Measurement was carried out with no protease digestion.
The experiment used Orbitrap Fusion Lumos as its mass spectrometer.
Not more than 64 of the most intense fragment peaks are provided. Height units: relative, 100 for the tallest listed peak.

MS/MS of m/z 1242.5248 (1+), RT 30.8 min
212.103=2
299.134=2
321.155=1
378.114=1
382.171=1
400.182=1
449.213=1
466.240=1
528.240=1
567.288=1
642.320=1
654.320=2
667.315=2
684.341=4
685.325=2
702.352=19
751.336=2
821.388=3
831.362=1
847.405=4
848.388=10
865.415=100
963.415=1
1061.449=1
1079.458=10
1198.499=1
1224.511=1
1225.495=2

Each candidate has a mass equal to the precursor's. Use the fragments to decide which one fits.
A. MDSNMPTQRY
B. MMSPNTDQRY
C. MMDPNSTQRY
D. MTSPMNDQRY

The answer is C, MMDPNSTQRY. b and y ion matches: 3 for A, 2 for B, 6 for C and 2 for D.

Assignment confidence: 99%
Ions assigned:
int PN 212.103
int PNS 299.134
b3 378.114
int PNST 400.182
y3 466.240
int PNSTQ 528.240
y4 567.288
y5 654.320
int PNSTQR 684.341
y6-NH3 751.336
y7-H2O 847.405
y7-NH3 848.388
y7 865.415
y8-NH3 963.415
b9 1061.449
precursor-H2O 1224.511
precursor-NH3 1225.495